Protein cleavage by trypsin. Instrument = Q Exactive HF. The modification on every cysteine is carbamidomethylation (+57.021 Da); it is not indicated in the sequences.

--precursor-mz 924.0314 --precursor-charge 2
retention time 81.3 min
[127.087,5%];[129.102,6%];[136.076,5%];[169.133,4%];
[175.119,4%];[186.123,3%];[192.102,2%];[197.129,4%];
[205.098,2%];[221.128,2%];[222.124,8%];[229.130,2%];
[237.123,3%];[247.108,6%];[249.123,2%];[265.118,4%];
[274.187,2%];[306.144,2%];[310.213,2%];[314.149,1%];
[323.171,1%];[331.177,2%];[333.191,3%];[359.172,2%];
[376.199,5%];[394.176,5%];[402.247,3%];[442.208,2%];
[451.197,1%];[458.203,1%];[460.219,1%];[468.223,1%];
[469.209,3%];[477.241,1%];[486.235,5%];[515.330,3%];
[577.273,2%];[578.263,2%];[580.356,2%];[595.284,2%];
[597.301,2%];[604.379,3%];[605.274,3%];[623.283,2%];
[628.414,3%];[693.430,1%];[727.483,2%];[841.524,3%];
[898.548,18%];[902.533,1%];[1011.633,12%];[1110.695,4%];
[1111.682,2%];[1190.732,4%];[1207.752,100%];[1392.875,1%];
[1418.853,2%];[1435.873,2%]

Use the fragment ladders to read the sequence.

Given a precursor m/z of 924.0314 and a charge of 2+, the neutral mass equals 1846.048 Da.

y series (read from the C-terminus; start 19.018, water plus a proton):
y1 175.119: +156.101 = R
y2 274.187: +99.068 = V
y3 402.247: +128.060 = Q
y4 515.330: +113.083 = L/I
y5 628.414: +113.084 = L/I
y6 727.483: +99.069 = V
y7 841.524: +114.041 = N
y8 898.548: +57.024 = G
y9 1011.633: +113.085 = L/I
y10 1110.695: +99.062 = V
y11 1207.752: +97.057 = P
y13 1435.873: +228.121 = tentatively D + L/I, or E + V, order unknown
Delta (MH+ - last y): 411.18 = a gap, left open

b ions, from the N-terminus, starting at a proton (1.007):
b2 265.118: +264.111 = tentatively T + Y, order unknown
b4 469.209: +204.091 = tentatively F + G, order unknown

Between the cleavages of b 265.118 and y 1435.873, by the precursor mass: 147.07 = F
Between the cleavages of b 469.209 and y 1435.873, by the precursor mass: 57.02 = G
Between the cleavages of b 469.209 and y 1207.752, by the precursor mass: 171.10 = K(+43.01)

From these steps alone: <gap 264.111>FGK[Carbamyl]PVLGNVLLQVR. L = Leu or Ile.

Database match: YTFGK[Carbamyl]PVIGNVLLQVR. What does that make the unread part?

- YT: calculated 264.111, observed 264.111
The whole peptide comes to 1846.047 Da, against 1846.048 measured.

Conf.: probable
What each peak is: 1207.752 is y11 | 898.548 is y8 | 1011.633 is y9 | 247.108 is b2-H2O | 376.199 is internal-FGK[Carbamyl] | 136.076 is imm(Y) | 394.176 is b3-H2O | 265.118 is b2 | 1110.695 is y10 | 197.129 is internal-PV | 1190.732 is y11-NH3 | 169.133 is internal-PV-CO | 175.119 is y1 | 628.414 is y5 | 515.330 is y4 | 841.524 is y7 | 237.123 is a2 | 469.209 is b4 | 402.247 is y3 | 604.379 is y11^2 | 1435.873 is y13 | 623.283 is b5-NH3 | 229.130 is internal-GK[Carbamyl] | 249.123 is internal-TF | 205.098 is internal-FG | 1418.853 is y13-NH3 | 310.213 is internal-PVI | 221.128 is internal-TF-CO | 274.187 is y2 | 727.483 is y6 | 306.144 is internal-TFG | 451.197 is b4-H2O